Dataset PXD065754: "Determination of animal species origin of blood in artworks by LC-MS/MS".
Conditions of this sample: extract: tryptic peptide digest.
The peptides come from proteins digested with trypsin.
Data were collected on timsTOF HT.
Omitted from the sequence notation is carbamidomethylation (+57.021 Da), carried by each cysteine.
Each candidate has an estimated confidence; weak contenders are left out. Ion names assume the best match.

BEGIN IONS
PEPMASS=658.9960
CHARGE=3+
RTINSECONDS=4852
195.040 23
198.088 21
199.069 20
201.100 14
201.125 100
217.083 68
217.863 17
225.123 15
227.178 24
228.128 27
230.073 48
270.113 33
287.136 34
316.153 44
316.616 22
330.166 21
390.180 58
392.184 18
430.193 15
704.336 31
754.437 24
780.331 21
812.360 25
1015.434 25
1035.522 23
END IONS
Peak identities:
  390.180 y3
  704.336 y6
  201.125 b2
  316.153 b3
  430.193 b4
  287.136 internal-SQA
  330.166 internal-LSE
Rank 1: SLDNISQALSELSNLHAY (60%); or anything else (40%)